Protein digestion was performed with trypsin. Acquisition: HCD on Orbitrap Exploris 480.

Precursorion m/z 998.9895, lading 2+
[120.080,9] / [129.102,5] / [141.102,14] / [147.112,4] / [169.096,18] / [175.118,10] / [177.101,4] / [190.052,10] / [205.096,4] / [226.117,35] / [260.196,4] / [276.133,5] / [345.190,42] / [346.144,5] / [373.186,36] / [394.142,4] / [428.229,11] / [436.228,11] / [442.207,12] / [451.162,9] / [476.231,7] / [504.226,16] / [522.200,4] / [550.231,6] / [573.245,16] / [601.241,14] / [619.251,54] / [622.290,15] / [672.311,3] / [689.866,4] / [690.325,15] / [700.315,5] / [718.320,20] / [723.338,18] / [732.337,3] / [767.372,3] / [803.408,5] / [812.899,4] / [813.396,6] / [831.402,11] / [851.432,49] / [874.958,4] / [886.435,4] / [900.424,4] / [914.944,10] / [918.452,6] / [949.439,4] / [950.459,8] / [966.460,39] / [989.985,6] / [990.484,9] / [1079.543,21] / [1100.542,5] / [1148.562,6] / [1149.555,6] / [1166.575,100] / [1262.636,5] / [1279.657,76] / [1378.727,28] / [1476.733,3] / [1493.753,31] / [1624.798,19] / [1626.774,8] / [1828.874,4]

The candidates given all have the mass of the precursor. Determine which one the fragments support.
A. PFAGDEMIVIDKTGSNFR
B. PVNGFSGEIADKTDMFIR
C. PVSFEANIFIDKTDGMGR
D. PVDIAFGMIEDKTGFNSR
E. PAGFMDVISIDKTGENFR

Answer: E (PAGFMDVISIDKTGENFR). Ion types: b and y; matched: 6 for A, 2 for B, 2 for C, 4 for D and 25 for E.

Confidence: confident
What each peak is:
mz,ion
175.118,y(1)+
436.228,y(3)+
622.290,y(5)+
723.338,y(6)+
851.432,y(7)+
966.460,y(8)+
1079.543,y(9)+
1166.575,y(10)+
1279.657,y(11)+
1378.727,y(12)+
689.866,y(12)++
1493.753,y(13)+
1624.798,y(14)+
812.899,y(14)++
886.435,y(15)++
1828.874,y(16)+
914.944,y(16)++
950.459,y(17)++
169.096,b(2)+
226.117,b(3)+
373.186,b(4)+
504.226,b(5)+
619.251,b(6)+
718.320,b(7)+
831.402,b(8)+
949.439,y(8)-NH3+
1148.562,y(10)-H2O+
1149.555,y(10)-NH3+
1262.636,y(11)-NH3+
1476.733,y(13)-NH3+
601.241,b(6)-H2O+
700.315,b(7)-H2O+
813.396,b(8)-H2O+
900.424,b(9)-H2O+
141.102,a(2)+
345.190,a(4)+
476.231,a(5)+
690.325,a(7)+
803.408,a(8)+
989.985,prec-H2O++
990.484,prec-NH3++
177.101,int GF-CO
205.096,int GF
276.133,int AGF
346.144,int MDV
394.142,int FMD
451.162,int GFMD
120.080,F immonium